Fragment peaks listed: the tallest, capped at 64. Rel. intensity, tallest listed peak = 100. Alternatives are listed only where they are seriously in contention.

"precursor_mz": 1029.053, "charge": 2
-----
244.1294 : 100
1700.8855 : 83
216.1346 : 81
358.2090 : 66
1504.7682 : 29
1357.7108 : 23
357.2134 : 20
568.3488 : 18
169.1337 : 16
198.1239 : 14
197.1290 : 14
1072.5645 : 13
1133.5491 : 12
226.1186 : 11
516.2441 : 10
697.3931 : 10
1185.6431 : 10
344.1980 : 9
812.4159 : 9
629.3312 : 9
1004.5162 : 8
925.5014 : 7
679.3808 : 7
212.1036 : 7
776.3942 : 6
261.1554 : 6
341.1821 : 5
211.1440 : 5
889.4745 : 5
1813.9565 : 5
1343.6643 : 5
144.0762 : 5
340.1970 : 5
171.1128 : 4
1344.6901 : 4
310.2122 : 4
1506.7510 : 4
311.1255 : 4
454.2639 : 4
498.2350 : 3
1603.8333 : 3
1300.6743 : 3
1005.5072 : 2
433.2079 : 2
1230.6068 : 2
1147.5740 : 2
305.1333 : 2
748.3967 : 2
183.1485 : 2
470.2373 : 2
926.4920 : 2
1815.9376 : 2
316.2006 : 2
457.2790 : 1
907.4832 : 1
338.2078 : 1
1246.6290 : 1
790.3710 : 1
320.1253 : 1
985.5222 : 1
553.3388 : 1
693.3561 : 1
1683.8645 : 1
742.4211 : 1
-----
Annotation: 261.16 y2; 358.21 y3; 568.35 y5; 697.39 y6; 812.42 y7; 925.50 y8; 1072.56 y9; 1185.64 y10; 1300.67 y11; 1357.71 y12; 1504.77 y13; 1603.83 y14; 1700.89 y15; 1813.96 y16; 907.48 y16^2; 244.13 b2; 357.21 b3; 454.26 b4; 553.34 b5; 985.52 b9; 340.20 y3-18; 341.18 y3-17; 679.38 y6-18; 1683.86 y15-17; 226.12 b2-18; 216.13 a2; 169.13 internal-PV-28; 183.15 internal-LP-28; 197.13 internal-PV; 211.14 internal-LP; 212.10 internal-PN; 310.21 internal-VLP; 320.13 internal-FGD; 344.20 internal-PVF; 433.21 internal-FGDL; 457.28 internal-LPVF; 516.24 internal-PVFGD; 629.33 internal-PVFGDL
Hits:
* [Carbamidomethyl]-SVLPVFGDLFLDEPIPNK | 0.75
Neutral mass: 2056.091 Da

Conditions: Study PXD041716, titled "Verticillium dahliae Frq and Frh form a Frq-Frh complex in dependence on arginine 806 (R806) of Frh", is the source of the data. Sample: Verticillium dahliae JR2. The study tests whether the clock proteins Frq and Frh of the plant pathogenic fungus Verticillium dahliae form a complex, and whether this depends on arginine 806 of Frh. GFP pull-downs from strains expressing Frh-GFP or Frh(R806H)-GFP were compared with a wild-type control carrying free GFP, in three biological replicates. Experimental condition: strain: JR2; material: mycelium; medium: simulated xylem medium; time: 2 days; extract: GFP pull-down eluate. The protease used was trypsin. Tandem mass spectra were obtained on Q Exactive HF. Where isotope peaks gave a fragment's charge, it was converted to its singly charged m/z.